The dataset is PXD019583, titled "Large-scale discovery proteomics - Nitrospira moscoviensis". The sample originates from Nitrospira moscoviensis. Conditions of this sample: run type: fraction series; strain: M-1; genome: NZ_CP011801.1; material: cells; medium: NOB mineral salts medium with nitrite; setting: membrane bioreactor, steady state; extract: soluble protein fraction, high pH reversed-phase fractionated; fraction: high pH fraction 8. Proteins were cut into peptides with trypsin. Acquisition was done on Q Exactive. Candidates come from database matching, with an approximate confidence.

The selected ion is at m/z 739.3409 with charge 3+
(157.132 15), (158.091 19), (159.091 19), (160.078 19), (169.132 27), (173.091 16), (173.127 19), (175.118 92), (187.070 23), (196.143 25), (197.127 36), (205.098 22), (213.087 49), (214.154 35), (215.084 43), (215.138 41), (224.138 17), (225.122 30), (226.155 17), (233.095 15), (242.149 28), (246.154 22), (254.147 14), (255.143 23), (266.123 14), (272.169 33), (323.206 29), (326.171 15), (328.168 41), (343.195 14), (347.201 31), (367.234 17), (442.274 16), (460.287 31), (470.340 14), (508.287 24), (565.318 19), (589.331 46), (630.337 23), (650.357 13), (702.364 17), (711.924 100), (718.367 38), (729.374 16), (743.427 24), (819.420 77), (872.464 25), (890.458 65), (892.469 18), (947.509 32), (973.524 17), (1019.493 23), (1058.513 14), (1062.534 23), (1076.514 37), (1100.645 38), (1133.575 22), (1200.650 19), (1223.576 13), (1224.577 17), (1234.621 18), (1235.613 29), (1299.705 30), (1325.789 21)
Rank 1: MTLFSSNPDFGEATEELTAR (prob. 99%)
Modifications: none | Chemical formula: C95H146N24O35S | Calculated monoisotopic mass: 2215.0103 Da | Share of listed intensity explained: 37% | Bond coverage: 12 of 19 | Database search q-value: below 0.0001 | Protein: Beta sliding clamp (dnaN, A0A0K2G663) | Position in protein: 299-318 | Organism: Nitrospira moscoviensis | Precursor neutral mass: 2215.001 Da | Residues whose order the peaks leave open: M1-T2, L3-D9
Matched peaks: 175.12 (y1); 246.15 (y2); 347.20 (y3); 460.29 (y4); 589.33 (y5); 718.37 (y6); 819.42 (y7); 890.46 (y8); 1019.49 (y9); 1076.51 (y10); 1223.58 (y11); 233.10 (b2); 158.09 (y1-NH3); 442.27 (y4-H2O); 1058.51 (y10-H2O); 215.08 (b2-H2O); 328.17 (b3-H2O); 205.10 (a2); 1224.58 (y11 isotope)